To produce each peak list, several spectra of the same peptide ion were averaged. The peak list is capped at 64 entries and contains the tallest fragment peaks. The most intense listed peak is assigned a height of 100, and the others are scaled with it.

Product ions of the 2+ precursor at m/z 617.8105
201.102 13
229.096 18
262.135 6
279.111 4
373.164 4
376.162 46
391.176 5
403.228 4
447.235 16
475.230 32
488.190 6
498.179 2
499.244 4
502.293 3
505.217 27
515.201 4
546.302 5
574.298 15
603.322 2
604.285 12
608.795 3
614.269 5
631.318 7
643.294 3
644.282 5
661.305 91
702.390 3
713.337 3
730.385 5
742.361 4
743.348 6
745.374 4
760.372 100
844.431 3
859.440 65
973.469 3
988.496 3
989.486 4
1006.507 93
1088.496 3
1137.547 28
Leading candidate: PMFVVGVNEDK
Probability: 99%
Calculated mass: 1233.6064 Da
Share of listed intensity explained: 96%
Backbone bonds with an ion: 10 of 10
Residues whose order the peaks leave open: none
Ion assignments: {"y2 +DK": 262.135, "y3 +E": 391.176, "y4 +N": 505.217, "y5 +V": 604.285, "y6 +G": 661.305, "y7 +V": 760.372, "y8 +V": 859.440, "y9 +F": 1006.507, "y10 +M": 1137.547, "b2 +PM": 229.096, "b3 +F": 376.162, "b4 +V": 475.230, "b5 +V": 574.298, "b6 +G": 631.318, "b7 +V": 730.385, "b8 +N": 844.431, "b9 +E": 973.469, "b10 +D": 1088.496, "y3-H2O": 373.164, "y4-NH3": 488.190, "y6-H2O": 643.294, "y6-NH3": 644.282, "y7-H2O": 742.361, "y7-NH3": 743.348, "y9-H2O": 988.496, "y9-NH3": 989.486, "a2": 201.102, "a4": 447.235, "a5": 546.302, "a6": 603.322, "a7": 702.390, "precursor-H2O^2": 608.795, "int MF": 279.111, "int FVVG": 403.228}

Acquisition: The sample was obtained from Zea mays. Method used for fragmentation: CID.